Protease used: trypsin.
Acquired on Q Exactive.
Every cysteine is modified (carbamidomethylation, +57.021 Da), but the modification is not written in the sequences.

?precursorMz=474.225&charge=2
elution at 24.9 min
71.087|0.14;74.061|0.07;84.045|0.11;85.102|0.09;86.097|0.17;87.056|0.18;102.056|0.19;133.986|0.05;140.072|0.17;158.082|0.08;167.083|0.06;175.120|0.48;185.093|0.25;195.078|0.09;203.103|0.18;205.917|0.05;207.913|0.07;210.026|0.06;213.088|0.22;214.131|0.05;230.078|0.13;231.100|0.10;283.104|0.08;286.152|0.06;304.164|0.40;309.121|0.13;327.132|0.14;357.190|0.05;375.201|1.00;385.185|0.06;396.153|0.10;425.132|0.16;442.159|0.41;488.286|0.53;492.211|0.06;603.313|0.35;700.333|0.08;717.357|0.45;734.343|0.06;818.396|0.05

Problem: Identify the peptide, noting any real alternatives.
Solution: ETNDLAER (confidence 99%)

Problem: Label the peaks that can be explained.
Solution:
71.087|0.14 unknown;74.061|0.07 immonium T;84.045|0.11 immonium E-H2O;85.102|0.09 unknown;86.097|0.17 immonium L/I;87.056|0.18 immonium N;102.056|0.19 a1;133.986|0.05 unknown;140.072|0.17 unknown;158.082|0.08 unknown;167.083|0.06 unknown;175.120|0.48 y1;185.093|0.25 unknown;195.078|0.09 unknown;203.103|0.18 a2;205.917|0.05 unknown;207.913|0.07 unknown;210.026|0.06 unknown;213.088|0.22 b2-H2O;214.131|0.05 unknown;230.078|0.13 ND internal;231.100|0.10 b2;283.104|0.08 unknown;286.152|0.06 y2-H2O;304.164|0.40 y2;309.121|0.13 unknown;327.132|0.14 b3-H2O;357.190|0.05 y3-H2O;375.201|1.00 y3;385.185|0.06 unknown;396.153|0.10 unknown;425.132|0.16 unknown;442.159|0.41 b4-H2O;488.286|0.53 y4;492.211|0.06 unknown;603.313|0.35 y5;700.333|0.08 y6-NH3;717.357|0.45 y6;734.343|0.06 unknown;818.396|0.05 unknown

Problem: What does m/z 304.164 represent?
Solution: Peak at m/z 304.164, assigned y2: the last 2 residues (ER), charge 1+.

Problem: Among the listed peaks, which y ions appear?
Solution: y1, y2, y3, y4, y5 and y6.

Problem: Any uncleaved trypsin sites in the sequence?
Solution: Count: 0.

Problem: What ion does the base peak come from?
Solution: That's y3 at m/z 375.201, in other words the last 3 residues (AER), charge 1+.